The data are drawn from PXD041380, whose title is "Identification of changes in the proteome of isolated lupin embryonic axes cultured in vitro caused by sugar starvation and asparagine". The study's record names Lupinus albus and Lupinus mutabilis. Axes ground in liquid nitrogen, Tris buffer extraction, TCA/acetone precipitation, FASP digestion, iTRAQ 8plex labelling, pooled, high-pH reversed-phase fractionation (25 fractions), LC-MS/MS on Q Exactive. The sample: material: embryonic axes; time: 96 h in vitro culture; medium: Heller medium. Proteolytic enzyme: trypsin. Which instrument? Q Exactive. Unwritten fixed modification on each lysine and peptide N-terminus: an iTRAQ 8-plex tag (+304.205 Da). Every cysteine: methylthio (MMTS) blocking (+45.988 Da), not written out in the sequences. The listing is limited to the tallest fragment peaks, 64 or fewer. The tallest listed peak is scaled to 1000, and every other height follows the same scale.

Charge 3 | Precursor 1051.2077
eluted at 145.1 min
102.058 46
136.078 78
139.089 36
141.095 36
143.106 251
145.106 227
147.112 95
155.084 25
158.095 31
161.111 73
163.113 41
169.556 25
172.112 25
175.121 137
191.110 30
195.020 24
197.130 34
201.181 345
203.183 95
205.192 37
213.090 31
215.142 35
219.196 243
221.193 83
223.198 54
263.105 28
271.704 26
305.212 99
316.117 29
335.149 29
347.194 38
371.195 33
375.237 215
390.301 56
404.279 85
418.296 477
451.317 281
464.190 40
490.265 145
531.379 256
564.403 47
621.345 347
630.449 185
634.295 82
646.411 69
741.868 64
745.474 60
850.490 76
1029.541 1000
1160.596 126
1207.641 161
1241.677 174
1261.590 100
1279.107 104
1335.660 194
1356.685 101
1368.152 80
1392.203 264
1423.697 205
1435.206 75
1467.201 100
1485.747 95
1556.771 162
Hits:
1. ILVFDEADQM[Oxidation]LAEDGFKDDSLR: 0.98
Modified residues: oxidation on M10
Explained intensity: 38%
Bond coverage: 11 of 21
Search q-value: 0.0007
Stretches of unproven order: F4-D8, Q9-L11, G15-D18, S20-L21
Identified fragments: [(158.095, "y1-17"), (175.121, "y1"), (305.212, "tag ion"), (375.237, "y3"), (390.301, "a1"), (418.296, "b1"), (490.265, "y4"), (531.379, "b2"), (621.345, "y8^2"), (630.449, "b3"), (1207.641, "b8"), (1241.677, "y8"), (1261.590, "y19^2"), (1356.685, "y9"), (1423.697, "b20-18^2"), (1485.747, "y10"), (1556.771, "y11")]